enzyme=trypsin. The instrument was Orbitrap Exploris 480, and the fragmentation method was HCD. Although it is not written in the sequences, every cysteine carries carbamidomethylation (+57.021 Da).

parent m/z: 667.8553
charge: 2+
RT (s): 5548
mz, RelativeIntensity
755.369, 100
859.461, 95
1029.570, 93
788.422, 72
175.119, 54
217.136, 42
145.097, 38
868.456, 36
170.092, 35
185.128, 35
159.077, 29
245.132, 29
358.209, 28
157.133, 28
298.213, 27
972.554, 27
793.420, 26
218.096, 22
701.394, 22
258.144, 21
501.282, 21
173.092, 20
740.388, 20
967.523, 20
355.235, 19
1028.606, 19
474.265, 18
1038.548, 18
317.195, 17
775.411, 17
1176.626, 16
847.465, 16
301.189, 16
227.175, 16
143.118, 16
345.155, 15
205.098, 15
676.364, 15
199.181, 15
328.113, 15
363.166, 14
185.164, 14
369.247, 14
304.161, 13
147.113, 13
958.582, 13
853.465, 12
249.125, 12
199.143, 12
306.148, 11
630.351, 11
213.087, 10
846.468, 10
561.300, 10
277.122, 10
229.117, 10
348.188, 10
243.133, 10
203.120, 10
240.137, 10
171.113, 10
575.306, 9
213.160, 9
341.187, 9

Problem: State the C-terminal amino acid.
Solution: Arginine, i.e. R.

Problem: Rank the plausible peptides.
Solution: SAFGLASNLGIER - 99%

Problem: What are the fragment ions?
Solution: 159.077 is b2, 175.119 is y1, 304.161 is y2, 306.148 is b3, 345.155 is b4-H2O, 363.166 is b4, 474.265 is y4, 701.394 is y6, 788.422 is y7, 859.461 is y8, 972.554 is y9, 1029.570 is y10, 1176.626 is y11